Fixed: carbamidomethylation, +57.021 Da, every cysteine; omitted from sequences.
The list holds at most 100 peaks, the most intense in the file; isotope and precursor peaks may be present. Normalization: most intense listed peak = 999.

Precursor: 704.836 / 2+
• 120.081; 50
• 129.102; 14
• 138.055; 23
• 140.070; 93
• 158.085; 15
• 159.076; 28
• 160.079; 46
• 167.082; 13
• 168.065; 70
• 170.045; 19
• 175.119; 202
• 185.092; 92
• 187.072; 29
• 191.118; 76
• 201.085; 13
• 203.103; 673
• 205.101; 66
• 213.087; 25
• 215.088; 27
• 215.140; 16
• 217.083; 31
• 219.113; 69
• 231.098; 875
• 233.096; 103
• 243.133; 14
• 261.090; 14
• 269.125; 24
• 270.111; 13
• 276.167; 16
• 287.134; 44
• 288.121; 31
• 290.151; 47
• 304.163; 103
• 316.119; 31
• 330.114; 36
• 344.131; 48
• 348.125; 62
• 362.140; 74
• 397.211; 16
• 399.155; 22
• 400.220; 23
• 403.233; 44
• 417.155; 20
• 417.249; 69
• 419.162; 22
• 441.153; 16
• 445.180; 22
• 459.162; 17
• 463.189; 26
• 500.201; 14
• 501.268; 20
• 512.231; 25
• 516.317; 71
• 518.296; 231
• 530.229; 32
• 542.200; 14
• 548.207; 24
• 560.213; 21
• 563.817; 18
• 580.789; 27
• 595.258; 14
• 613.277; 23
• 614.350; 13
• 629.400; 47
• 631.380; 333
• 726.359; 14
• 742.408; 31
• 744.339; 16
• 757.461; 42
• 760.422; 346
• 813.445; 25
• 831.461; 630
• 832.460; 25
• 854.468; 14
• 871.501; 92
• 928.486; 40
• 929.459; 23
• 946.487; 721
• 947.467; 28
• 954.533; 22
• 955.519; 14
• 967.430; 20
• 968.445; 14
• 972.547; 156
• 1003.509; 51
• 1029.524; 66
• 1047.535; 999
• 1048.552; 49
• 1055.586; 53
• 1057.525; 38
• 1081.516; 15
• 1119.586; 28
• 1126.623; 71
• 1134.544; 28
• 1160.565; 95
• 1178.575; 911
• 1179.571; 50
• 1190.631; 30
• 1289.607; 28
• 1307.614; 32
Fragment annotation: internal DA-CO = 159.076, y1 = 175.119, internal DA = 187.072, a2 = 203.103, internal MT-CO = 205.101, b2-H2O = 213.087, internal MT-H2O = 215.088, internal LT = 215.140, internal TD = 217.083, b2 = 231.098, internal MT = 233.096, internal EL = 243.133, internal EM = 261.090, internal TDA-H2O = 270.111, y2-NH3 = 287.134, internal TDA = 288.121, y2 = 304.163, internal MTD-H2O = 330.114, b3-H2O = 344.131, internal MTD = 348.125, b3 = 362.140, y3-NH3 = 400.220, y3 = 417.249, internal MTDA = 419.162, b4-H2O = 445.180, b4 = 463.189, y4-NH3 = 501.268, y4 = 518.296, y10-H2O 2+ = 580.789, y5-NH3 = 614.350, y5 = 631.380, y6-H2O = 742.408, y6 = 760.422, y7-H2O = 813.445, y7 = 831.461, y7 isotope = 832.460, y8-H2O = 928.486, y8-NH3 = 929.459, y8 = 946.487, y9-H2O = 1029.524, y9 = 1047.535, y10-H2O = 1160.565, y10 = 1178.575, y10 isotope = 1179.571, y11-H2O = 1289.607, y11 = 1307.614
Sequence: TEMTDAELTIER, probability 0.99
Monoisotopic mass: 1407.6552 Da | Intensity explained: 79% | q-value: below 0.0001 | Protein's organism: Mus musculus | Order not shown by the fragments: none
Likely interfering peptide: AFAM(ox)TNQILVER, 2+, precursor 704.87. Ions: b2 = 219.113, b3 = 290.151, y3 = 403.233, y4 = 516.317, y5 = 629.400, y6 = 757.461, y7 = 871.501, y8 = 972.547, y9 = 1119.586, y10 = 1190.631

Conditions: The sample analysed here came from Mus musculus. Sample details: material: liver; extract: carbamyl-lysine peptide immunoenrichment. Digestion enzyme: trypsin. The instrument was Orbitrap Fusion Lumos, and the fragmentation method was HCD.